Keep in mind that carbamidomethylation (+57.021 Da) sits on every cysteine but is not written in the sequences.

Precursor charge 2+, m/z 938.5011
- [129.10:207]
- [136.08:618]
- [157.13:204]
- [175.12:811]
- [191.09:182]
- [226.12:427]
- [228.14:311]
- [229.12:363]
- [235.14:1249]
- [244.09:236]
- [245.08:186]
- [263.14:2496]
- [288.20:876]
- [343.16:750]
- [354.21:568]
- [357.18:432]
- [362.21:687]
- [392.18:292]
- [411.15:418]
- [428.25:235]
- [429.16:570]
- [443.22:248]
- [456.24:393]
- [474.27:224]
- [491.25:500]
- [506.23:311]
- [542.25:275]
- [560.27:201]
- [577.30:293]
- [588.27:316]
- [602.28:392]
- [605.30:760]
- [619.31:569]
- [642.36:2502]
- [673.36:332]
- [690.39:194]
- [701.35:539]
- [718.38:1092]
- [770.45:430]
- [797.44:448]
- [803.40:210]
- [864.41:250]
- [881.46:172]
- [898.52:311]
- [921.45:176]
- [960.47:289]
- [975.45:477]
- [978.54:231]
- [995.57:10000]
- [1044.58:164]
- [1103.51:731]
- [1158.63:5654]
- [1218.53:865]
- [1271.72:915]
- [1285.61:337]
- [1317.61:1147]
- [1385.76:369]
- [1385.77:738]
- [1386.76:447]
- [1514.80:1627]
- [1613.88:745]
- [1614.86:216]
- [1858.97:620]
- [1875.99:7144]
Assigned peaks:
- 175.12: y1
- 288.20: y2
- 474.27: y4
- 642.36: y6
- 770.45: y7
- 898.52: y8
- 995.57: y9
- 1158.63: y10
- 1271.72: y11
- 1385.76: y12
- 1514.80: y13
- 1613.88: y14
- 263.14: b2
- 362.21: b3
- 491.25: b4
- 605.30: b5
- 718.38: b6
- 978.54: y9-NH3
- 588.27: b5-NH3
- 701.35: b6-NH3
- 864.41: b7-NH3
- 235.14: a2
- 577.30: a5
- 690.39: a6
- 1875.99: parent
- 226.12: PQ internal
- 228.14: NI internal
- 229.12: VE internal
- 244.09: EN internal
- 343.16: VEN internal
- 354.21: PQK internal
- 357.18: ENI internal
- 392.18: YVE internal
- 506.23: YVEN internal
- 136.08: imm(Y)
- 1386.76: y12 isotope
First choice: VYVENIYPQKPAGELR, 0.99
Monoisotopic mass: 1874.9890 Da | Precursor error: -0.7 ppm | Bonds covered: 12 of 15 | Protein match: DUF262 domain-containing protein (SRIMR7_12685, A0ABY3YZ59) | Residues: 482-497 | Protein's organism: Streptomyces rimosus | Neutral mass: 1874.988 Da

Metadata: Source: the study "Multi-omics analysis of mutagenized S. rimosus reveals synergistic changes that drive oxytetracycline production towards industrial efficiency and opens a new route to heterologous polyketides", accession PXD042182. The origin of the sample is Streptomyces rimosus subsp. rimosus. Conditions of this sample: material: cells. Digested with trypsin. Instrument = Q Exactive HF. Charge deconvolution was applied to those fragments whose charge was readable.